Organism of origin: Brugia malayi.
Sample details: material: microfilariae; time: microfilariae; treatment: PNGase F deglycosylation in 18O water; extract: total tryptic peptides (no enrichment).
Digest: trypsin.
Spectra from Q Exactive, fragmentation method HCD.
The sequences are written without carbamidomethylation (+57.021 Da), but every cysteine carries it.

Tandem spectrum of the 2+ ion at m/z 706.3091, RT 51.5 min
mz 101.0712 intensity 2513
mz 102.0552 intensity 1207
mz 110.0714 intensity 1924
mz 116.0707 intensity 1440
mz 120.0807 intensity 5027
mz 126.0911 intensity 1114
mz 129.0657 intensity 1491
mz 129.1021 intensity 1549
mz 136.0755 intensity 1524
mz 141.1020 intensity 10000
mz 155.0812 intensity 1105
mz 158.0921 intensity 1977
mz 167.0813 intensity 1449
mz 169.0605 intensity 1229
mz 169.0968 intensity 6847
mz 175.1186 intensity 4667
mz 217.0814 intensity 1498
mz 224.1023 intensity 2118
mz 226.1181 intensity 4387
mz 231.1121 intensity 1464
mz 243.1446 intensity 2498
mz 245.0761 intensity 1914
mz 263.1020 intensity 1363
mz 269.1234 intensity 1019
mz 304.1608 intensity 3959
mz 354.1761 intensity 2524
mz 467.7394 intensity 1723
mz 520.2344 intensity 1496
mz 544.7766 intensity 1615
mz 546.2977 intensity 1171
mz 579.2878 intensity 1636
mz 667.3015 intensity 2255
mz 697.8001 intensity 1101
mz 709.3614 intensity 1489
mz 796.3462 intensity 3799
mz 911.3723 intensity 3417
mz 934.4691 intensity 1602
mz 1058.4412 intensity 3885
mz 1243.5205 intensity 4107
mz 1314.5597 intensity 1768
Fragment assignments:
175.1186: y1
304.1608: y2
520.2344: y4
667.3015: y5
796.3462: y6
911.3723: y7
1058.4412: y8
1243.5205: y10
1314.5597: y11
169.0968: b2
226.1181: b3
354.1761: b4
158.0921: y1-NH3
141.1020: a2
697.8001: prec-NH3 2+
129.0657: internal-AG
217.0814: internal-SE
245.0761: internal-DE
263.1020: internal-FD
101.0712: imm. Q
102.0552: imm. E
120.0807: imm. F
Ranking:
1. PAGQFDEFSEER | 99%
Mods: none
Chemical formula: C61H86N16O23
Calculated mass: 1410.6052 Da
Mass error: -1.1 ppm
Intensity explained: 72%
From protein: FXNA-like protease (Bm1828, A0A0H5SIY5)
Residues: 71-82
Measured neutral mass: 1410.604 Da